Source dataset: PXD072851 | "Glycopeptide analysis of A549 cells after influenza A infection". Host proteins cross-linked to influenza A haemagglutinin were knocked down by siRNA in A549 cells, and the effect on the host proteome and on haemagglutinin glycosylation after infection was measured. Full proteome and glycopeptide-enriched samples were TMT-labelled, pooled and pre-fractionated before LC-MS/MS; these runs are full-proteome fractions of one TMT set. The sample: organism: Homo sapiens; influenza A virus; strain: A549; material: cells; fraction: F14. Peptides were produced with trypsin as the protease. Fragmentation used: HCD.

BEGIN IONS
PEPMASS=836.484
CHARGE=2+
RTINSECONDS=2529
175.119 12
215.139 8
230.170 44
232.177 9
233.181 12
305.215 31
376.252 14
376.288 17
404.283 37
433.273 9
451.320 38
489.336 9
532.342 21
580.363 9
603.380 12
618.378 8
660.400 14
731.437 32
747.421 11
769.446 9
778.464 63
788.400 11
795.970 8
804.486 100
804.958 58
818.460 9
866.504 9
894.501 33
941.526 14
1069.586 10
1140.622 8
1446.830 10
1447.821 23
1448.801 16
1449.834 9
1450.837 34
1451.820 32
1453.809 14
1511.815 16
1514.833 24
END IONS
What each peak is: y1+ +K[+304.2071] at 451.32 | y2+ +E at 580.36 | y4+ +PT at 778.46 | y5+ +Y at 941.53 | y7+ +GA at 1069.59 | y8+ +A at 1140.62 | b1+ +[+304.2071]-V at 404.28 | b2+ +Q at 532.34 | b3+ +A at 603.38 | b4+ +G at 660.40 | b5+ +A at 731.44 | b6+ +Y at 894.50 | a1+ at 376.29 | a6+ at 866.50 | whole tag at 305.22
Assignment: [+304.2071]-VQAGAYPTEK[+304.2071], probability 0.99
Modified residues: a TMTpro tag on the N-terminus and a TMTpro tag on K10
Elemental formula: C63[13C]14H124N14[15N]4O22
Theoretical neutral mass: 1670.9489 Da
Intensity explained: 41%
Cleavages seen: 8 of 9
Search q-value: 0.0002
Stretches of unproven order: P7-T8